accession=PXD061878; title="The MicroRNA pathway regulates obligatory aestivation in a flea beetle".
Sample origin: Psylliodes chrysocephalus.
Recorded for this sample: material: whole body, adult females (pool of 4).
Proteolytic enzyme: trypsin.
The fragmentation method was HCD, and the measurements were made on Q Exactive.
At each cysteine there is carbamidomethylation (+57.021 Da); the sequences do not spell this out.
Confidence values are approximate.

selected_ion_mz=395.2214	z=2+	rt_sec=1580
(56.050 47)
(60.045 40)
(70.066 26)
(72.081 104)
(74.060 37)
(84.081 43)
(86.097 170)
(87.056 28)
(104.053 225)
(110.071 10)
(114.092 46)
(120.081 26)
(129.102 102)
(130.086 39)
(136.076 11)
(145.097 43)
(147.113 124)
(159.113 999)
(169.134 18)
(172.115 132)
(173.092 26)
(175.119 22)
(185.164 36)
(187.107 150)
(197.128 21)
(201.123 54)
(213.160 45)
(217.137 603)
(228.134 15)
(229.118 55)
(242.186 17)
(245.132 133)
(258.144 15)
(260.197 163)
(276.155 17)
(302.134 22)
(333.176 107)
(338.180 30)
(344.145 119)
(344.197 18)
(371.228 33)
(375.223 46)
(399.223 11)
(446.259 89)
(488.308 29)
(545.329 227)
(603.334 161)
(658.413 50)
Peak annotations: y(1) (147.113), y(2) (260.197), y(3) (375.223), y(4) (488.308), y(5) (603.334), b(2) (187.107), b(3) (302.134), y(1)-H2O (129.102), y(1)-NH3 (130.086), y(2)-H2O (242.186), a(1) (60.045), a(2) (159.113), DI-CO internal (201.123), DI internal (229.118), DID internal (344.145), Imm-V (72.081), Imm-K-NH3 (84.081), Imm-L/I (86.097)
Top candidate: SVDIDLK [confident, 99%]
Modifications: none; Molecular formula: C34H60N8O13; Calculated mass: 788.4280 Da; Error: +0.3 ppm; Bonds covered: 5 of 6; Source protein: Glutamate synthase [NADH] (PSYICH_LOCUS5645, A0A9P0GCQ0); Residues: 1257-1263; Species: Psylliodes chrysocephalus
Probably co-isolated: MIVLGEK (2+), giving b(2) (245.132), y(2) (276.155), y(3) (333.176), b(3) (344.197), y(4) (446.259), y(5) (545.329), y(6) (658.413)